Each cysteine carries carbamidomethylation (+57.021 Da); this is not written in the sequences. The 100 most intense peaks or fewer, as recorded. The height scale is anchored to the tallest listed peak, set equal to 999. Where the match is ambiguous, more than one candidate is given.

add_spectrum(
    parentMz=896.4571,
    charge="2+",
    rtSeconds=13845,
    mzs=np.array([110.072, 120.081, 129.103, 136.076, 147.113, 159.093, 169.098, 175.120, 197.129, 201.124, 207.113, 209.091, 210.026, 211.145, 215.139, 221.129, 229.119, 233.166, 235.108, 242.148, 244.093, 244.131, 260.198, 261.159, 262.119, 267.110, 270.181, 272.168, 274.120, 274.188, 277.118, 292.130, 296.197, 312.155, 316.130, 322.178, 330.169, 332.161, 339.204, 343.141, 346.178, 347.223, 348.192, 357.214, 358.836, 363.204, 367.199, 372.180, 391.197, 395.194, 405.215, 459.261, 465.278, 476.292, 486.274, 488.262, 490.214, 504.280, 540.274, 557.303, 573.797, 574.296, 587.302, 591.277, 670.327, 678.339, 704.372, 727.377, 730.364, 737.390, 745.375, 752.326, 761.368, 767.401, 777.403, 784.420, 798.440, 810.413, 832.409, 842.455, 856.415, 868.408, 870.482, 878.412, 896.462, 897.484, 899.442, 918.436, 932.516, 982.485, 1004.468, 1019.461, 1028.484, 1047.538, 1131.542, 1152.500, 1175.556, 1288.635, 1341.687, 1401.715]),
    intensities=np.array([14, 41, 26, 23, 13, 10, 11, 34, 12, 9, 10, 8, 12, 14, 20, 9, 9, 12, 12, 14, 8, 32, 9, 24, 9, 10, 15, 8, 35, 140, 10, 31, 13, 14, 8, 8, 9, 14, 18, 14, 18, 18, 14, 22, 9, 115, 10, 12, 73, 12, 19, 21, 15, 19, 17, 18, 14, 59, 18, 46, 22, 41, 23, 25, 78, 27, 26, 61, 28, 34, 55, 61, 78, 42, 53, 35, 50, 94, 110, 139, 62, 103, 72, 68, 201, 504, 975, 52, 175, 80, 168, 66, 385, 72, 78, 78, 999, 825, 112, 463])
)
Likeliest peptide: FSGVIIFEPMNPADVR
How sure: near certain
Chemical formula: C82H126N20O23S
Precursor error: -1.6 ppm
Share of listed intensity explained: 58%
Bonds covered: 10 of 15
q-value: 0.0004
Order not fixed by the main ion series: F1-S2, P9-N11, P12-D14
Peak labels:
imm(F): 120.081
int PA: 169.098
y1: 175.120
a2: 207.113
int IF-CO: 233.166
b2: 235.108
int SGV: 244.131
int IF: 261.159
int GVI: 270.181
b3-H2O: 274.120
y2: 274.188
int FE: 277.118
b3: 292.130
int SGVI: 357.214
a4: 363.204
b4: 391.197
b5-H2O: 486.274
b5: 504.280
y5-NH3: 540.274
y5: 557.303
precursor^2+: 896.462
y8: 899.442
y9: 1028.484
y10: 1175.556
y11: 1288.635
y12: 1401.715

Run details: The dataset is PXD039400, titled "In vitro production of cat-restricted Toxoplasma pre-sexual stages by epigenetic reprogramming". The study's record names Homo sapiens and Toxoplasma gondii RH. Sample conditions: strain: RH AP2XII-1 mAID / AP2XI-2 mAID; material: infected human foreskin fibroblast cells; genotype: AP2XII-1 and AP2XI-2 conditional double knockdown (auxin-inducible degron); treatment: indole-3-acetic acid (AP2 depletion); time: 48 h; medium: DMEM with 10% fetal bovine serum. The digest was prepared with trypsin. These spectra were measured on Q Exactive HF.